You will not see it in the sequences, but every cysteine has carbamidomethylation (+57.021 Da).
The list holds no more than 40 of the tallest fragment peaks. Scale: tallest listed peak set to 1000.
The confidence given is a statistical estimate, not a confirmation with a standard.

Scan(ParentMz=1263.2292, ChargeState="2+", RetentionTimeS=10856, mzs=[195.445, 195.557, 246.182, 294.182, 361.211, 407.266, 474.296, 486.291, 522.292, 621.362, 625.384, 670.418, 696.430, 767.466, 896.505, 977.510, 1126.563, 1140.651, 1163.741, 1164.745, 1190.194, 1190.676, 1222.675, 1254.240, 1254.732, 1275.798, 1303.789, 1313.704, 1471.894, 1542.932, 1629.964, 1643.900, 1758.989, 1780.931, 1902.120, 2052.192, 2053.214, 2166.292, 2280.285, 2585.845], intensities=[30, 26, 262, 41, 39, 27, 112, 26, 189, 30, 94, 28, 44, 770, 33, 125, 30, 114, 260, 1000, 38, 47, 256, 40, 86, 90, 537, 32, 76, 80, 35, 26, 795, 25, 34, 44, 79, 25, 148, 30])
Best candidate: GVAGALRPLLQGAVPAASEPPVLDVK (0.90)
Mods: none; Chemical formula: C114H193N31O33; Calculated mass: 2524.4377 Da; Explained intensity: 65%; Backbone bonds with an ion: 11 of 25; Protein: Cytochrome b-c1 complex subunit Rieske, mitochondrial (Uqcrfs1, Q9CR68); Residues: 21-46; Protein's organism: Mus musculus; Order taken from the database: G1-R7, P8-V14, P15-A16, P21-V22
Interpreted peaks:
  246.182 y2
  294.182 internal PPV
  361.211 y3
  407.266 internal PPVL
  474.296 y4
  621.362 internal PPVLDV
  625.384 b7
  670.418 y6
  767.466 y7
  896.505 y8
  1140.651 b24++
  1190.194 b25++
  1222.675 y12
  1254.240 p-H2O++
  1254.732 p-NH3++
  1275.798 a14
  1303.789 b14
  1471.894 b16
  1542.932 b17
  1629.964 b18
  1758.989 b19
  2052.192 b22
  2280.285 b24

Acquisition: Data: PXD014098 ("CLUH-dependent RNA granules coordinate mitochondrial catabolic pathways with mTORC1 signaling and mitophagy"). The biological material was derived from Mus musculus. The sample: material: primary hepatocytes; genotype: liver-specific Cluh knockout. Protein digestion was performed with trypsin. Fragment spectra were generated by HCD and measured on Q Exactive.